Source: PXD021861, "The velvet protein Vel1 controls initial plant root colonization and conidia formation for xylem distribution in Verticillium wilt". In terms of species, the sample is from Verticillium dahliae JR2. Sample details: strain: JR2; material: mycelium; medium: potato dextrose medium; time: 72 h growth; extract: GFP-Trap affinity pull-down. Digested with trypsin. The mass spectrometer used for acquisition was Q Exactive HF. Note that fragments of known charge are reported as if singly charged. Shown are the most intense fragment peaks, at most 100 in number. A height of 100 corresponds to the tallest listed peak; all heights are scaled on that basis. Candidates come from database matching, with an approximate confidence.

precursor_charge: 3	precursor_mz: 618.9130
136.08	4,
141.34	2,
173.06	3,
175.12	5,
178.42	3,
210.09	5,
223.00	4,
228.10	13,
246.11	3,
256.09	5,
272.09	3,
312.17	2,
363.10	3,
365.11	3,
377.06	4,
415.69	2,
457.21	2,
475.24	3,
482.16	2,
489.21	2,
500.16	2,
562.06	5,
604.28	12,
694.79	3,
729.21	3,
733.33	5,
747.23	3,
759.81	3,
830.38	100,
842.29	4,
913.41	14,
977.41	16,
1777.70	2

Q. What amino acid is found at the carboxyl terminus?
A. Residue: arginine (R).

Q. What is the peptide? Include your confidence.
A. DGTEDC(cam)SIM(ox)PEEYHR (almost certain)

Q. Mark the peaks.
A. 136.08 is imm(Y), 173.06 is b2, 175.12 is y1, 246.11 is a3, 256.09 is b3-H2O, 312.17 is y2, 363.10 is DC(cam)S internal, 415.69 is y6 2+, 457.21 is y7-CH4SO 2+, 475.24 is y3, 489.21 is y7 2+, 500.16 is b5-H2O, 604.28 is y4, 733.33 is y5, 747.23 is b7-H2O, 830.38 is y6, 913.41 is y7-CH4SO, 977.41 is y7

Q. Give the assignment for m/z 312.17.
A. At m/z 312.17 the ion is y2, which denotes the last 2 residues (HR), charge 1+.

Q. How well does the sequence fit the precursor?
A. The deviation from the calculated m/z of 618.9138 is -1.3 ppm.

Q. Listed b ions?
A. b2.

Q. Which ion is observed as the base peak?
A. m/z 830.38, ion y6, the last 6 residues (PEEYHR), charge 1+.